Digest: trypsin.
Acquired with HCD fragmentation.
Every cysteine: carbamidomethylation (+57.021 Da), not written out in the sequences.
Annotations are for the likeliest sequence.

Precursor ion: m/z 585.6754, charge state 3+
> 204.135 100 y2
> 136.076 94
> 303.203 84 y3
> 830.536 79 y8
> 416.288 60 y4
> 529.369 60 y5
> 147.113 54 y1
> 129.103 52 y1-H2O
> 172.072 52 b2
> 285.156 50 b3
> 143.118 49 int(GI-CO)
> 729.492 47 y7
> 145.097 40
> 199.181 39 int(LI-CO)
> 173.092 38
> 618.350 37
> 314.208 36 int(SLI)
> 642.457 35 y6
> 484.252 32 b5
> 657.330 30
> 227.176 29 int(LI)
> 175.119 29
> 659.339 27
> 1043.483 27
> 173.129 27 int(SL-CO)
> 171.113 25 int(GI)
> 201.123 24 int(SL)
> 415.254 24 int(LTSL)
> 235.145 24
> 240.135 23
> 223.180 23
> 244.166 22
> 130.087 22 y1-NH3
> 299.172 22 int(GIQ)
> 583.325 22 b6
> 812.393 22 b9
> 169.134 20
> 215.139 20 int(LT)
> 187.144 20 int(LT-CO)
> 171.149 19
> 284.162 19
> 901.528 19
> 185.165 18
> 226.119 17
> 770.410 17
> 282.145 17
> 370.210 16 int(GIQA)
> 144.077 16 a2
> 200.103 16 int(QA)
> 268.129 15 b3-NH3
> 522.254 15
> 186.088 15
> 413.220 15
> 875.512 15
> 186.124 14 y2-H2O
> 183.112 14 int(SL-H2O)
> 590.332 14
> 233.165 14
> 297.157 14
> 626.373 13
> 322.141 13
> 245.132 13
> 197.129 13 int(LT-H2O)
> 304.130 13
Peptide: NGIQAVGDGLTSLIIVGK - very strong
Cleavages seen: 13 of 17; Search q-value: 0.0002; Measured neutral mass: 1754.004 Da; Order not fixed by the main ion series: N1-G2, Q4-A5, G7-G9